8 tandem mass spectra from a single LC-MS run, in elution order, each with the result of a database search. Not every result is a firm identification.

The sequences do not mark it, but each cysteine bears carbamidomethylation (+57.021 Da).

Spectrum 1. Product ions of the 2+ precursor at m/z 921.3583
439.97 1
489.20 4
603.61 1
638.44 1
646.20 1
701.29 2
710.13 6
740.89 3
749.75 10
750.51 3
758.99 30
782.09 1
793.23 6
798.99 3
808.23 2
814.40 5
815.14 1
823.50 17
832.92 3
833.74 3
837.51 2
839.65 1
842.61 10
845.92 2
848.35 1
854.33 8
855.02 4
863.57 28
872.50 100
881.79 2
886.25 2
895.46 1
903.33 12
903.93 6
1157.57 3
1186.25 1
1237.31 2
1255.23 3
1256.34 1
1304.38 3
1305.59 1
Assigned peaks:
489.20: y5
749.75: y13-H2O^2
758.99: y13^2
793.23: y14-H3PO4^2
842.61: y14^2
854.33: y8-NH3
872.50: parent-H3PO4^2
1255.23: b11-H3PO4
1256.34: b11-H3PO4+i
1304.38: y11
Peptide: SAS[Phospho]PDYNRTNS[Phospho]PSSAK
Conf.: moderate
Competing matches: SASPDY[Phospho]NRTNS[Phospho]PSSAK [very low]

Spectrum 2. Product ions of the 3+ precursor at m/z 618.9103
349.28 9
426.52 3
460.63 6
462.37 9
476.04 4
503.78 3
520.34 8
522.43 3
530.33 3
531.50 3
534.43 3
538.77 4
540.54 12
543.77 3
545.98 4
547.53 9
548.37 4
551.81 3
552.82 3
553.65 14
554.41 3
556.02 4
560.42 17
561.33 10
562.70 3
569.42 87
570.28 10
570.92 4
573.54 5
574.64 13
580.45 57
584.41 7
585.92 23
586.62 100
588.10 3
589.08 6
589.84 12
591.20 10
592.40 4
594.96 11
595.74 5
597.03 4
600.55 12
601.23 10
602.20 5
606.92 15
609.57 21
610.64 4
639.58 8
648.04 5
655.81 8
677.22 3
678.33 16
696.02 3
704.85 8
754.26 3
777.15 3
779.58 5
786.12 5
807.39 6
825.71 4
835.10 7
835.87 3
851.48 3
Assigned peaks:
349.28: y3
462.37: y4
540.54: b11-H3PO4^2
580.45: b11-H2O^2
586.62: parent-H3PO4^3
591.20: y5
678.33: y6
704.85: b14-H3PO4^2
807.39: y7
Peptide: APES[Phospho]KSGS[Phospho]GSESELSSR
Conf.: very low
Competing matches: APES[Phospho]KSGSGS[Phospho]ESELSSR [very low]; APESKS[Phospho]GS[Phospho]GSESELSSR [very low]; APES[Phospho]KS[Phospho]GSGSESELSSR [very low]

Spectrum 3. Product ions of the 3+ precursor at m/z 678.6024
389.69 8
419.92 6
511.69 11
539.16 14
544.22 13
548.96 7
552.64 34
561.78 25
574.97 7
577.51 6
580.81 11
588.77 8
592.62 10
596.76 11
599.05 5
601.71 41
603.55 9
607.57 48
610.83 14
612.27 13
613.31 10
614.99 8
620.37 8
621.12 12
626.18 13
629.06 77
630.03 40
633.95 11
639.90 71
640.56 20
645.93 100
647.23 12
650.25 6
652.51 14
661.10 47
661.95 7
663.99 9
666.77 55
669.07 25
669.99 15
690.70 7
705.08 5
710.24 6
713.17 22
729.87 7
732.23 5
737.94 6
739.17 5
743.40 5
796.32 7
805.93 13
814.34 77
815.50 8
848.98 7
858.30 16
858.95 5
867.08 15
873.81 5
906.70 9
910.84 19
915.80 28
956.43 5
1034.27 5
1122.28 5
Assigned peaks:
539.16: y5
548.96: y11-H3PO4^2
588.77: y11-H2O^2
601.71: b10-H2O^2
610.83: b10^2
626.18: y6
629.06: b6-H3PO4
630.03: b6-H3PO4+i
639.90: b5
645.93: parent-H3PO4^3
661.10: b11^2
713.17: y7
796.32: y8-H2O
805.93: b14^2
814.34: y8
815.50: y8+i
867.08: b16-H3PO4^2
906.70: b16-H2O^2
915.80: b16^2
1122.28: b10-H3PO4
Peptide: RSS[Phospho]NDSLNS[Phospho]VTSSDGYGK
Conf.: very low
Competing matches: RS[Phospho]SNDSLNS[Phospho]VTSSDGYGK [very low]; RSSNDS[Phospho]LNS[Phospho]VTSSDGYGK [very low]; RSS[Phospho]NDS[Phospho]LNSVTSSDGYGK [very low]

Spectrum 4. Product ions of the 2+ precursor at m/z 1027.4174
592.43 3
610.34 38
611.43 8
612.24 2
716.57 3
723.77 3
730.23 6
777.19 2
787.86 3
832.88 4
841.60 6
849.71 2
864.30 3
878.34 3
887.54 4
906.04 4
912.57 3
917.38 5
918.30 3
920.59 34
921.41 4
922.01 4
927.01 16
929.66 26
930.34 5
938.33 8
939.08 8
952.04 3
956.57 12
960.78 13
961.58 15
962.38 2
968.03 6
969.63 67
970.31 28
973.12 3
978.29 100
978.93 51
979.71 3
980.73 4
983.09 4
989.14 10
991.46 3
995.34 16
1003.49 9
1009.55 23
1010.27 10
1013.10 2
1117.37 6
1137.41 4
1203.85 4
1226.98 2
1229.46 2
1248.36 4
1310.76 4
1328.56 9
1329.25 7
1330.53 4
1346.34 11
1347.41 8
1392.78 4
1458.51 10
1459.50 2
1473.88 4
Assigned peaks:
610.34: y6
611.43: y6+i
777.19: y7
864.30: y8
917.38: b9
918.30: b9+i
927.01: y17^2
961.58: y18-H2O^2
970.31: y18^2
978.29: parent-H3PO4^2
1137.41: y10
1346.34: b13-H3PO4
1347.41: b13-H3PO4+i
1458.51: y13
1459.50: y13+i
Peptide: NSGLGS[Phospho]PSHLCSS[Phospho]PPGPSR
Conf.: high
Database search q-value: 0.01

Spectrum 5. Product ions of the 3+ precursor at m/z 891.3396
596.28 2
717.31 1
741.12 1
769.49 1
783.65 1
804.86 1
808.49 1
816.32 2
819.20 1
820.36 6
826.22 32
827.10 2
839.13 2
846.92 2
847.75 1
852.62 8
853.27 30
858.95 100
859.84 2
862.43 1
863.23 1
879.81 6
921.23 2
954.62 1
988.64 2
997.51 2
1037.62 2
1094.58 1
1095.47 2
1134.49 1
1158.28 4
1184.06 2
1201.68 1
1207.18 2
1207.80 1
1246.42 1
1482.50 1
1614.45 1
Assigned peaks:
596.28: y10^2
853.27: a8
858.95: parent-H3PO4^3
921.23: b15^2
988.64: y16-H2O^2
1158.28: b20-H3PO4^2
Peptide: [Gln->pyro-Glu]-QNGS[Phospho]NDSDRYS[Phospho]DNDEDSKIELK
Conf.: very low
Competing matches: [Gln->pyro-Glu]-QNGS[Phospho]NDS[Phospho]DRYSDNDEDSKIELK [very low]; [Gln->pyro-Glu]-QNGSNDS[Phospho]DRYS[Phospho]DNDEDSKIELK [very low]; [Gln->pyro-Glu]-QNGS[Phospho]NDSDRYSDNDEDS[Phospho]KIELK [very low]

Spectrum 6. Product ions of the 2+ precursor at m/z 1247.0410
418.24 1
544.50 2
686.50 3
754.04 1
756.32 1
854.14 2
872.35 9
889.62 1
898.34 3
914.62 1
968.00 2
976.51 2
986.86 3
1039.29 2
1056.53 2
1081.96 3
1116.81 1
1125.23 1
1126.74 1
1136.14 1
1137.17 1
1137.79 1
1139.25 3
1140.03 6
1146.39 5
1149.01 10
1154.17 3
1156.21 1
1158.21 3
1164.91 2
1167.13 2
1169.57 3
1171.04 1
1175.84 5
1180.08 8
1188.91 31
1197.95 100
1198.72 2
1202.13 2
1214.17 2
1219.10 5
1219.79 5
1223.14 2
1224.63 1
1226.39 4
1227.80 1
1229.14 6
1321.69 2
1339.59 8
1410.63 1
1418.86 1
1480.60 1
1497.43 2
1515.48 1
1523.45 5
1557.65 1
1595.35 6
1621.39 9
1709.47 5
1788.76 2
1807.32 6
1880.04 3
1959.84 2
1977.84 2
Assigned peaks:
872.35: y8
898.34: b8
1140.03: y21^2
1154.17: y10
1169.57: b11
1197.95: parent-H3PO4^2
1339.59: b13
1497.43: y15-H3PO4
1523.45: b15-H3PO4
1595.35: y15
1621.39: b15
1977.84: b19-H3PO4
Peptide: ITVEKDPDSALGIS[Phospho]DGETS[Phospho]PSSK
Conf.: moderate
Competing matches: ITVEKDPDSALGISDGET[Phospho]S[Phospho]PSSK [very low]; ITVEKDPDSALGIS[Phospho]DGET[Phospho]SPSSK [very low]

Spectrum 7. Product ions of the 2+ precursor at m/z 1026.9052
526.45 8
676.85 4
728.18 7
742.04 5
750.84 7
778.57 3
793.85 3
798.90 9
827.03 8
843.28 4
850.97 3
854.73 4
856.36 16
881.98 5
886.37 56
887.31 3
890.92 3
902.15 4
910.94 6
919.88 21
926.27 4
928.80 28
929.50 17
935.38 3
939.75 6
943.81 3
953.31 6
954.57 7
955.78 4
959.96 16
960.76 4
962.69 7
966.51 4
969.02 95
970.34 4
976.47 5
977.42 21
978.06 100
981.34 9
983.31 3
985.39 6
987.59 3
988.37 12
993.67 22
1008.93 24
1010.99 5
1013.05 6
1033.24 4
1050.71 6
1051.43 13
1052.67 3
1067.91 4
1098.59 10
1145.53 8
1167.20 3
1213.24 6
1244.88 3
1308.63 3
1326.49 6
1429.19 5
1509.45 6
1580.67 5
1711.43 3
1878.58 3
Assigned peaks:
526.45: y4
728.18: y6
856.36: y15^2
886.37: y8
887.31: y8+i
970.34: b9-H3PO4
978.06: parent-H3PO4^2
983.31: y17^2
985.39: y9
1098.59: y10
1167.20: b10
1308.63: y12-H2O
1326.49: y12
1509.45: b14-H2O
1580.67: y14
Peptide: SSS[Phospho]MSS[Phospho]IDLVSASDDVHR
Conf.: very low
Competing matches: S[Phospho]SSMSS[Phospho]IDLVSASDDVHR [very low]; SS[Phospho]SMSS[Phospho]IDLVSASDDVHR [very low]; SSS[Phospho]MS[Phospho]SIDLVSASDDVHR [very low]

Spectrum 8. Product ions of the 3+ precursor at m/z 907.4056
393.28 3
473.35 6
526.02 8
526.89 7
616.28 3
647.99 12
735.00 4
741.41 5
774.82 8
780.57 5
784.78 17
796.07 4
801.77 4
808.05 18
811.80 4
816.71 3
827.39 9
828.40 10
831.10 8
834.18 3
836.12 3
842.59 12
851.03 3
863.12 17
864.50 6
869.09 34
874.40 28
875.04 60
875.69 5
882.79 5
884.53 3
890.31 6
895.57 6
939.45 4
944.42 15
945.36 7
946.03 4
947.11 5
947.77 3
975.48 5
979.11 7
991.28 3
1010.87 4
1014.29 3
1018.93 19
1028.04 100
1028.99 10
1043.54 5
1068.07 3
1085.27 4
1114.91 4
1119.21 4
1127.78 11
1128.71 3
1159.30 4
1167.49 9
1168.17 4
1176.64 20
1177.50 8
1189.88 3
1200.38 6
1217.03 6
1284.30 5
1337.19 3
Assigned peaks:
473.35: y4
526.02: y11-H3PO4^2
784.78: y15^2 or y23^3
808.05: y24-H3PO4^3
827.39: y8
828.40: y16^2
875.04: parent-H3PO4^3
979.11: y20-H3PO4^2
1018.93: y20-H2O^2
1028.04: y20^2
1127.78: y23-H3PO4^2 or y22^2
1167.49: y23-H2O^2
1176.64: y23^2
Peptide: NSS[Phospho]PSISPNTSFASDGS[Phospho]PSPLGGIKR
Conf.: very low
Competing matches: NSSPSIS[Phospho]PNTSFASDGS[Phospho]PSPLGGIKR [very low]; NSS[Phospho]PSISPNTSFASDGSPS[Phospho]PLGGIKR [very low]; NS[Phospho]SPSISPNTSFASDGS[Phospho]PSPLGGIKR [very low]

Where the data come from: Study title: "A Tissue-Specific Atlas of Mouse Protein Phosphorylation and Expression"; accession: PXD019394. Source species: Mus musculus. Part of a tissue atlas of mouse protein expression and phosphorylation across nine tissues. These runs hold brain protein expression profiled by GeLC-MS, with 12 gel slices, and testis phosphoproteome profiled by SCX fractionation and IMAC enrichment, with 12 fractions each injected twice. Recorded for this sample: run type: fraction series; material: testis; extract: phosphopeptides, SCX-IMAC enrichment; fraction: 5. The digesting enzyme was trypsin. MS/MS on LTQ Orbitrap, fragmentation by CID. MS2 resolution: low (0.5 m/z tolerance).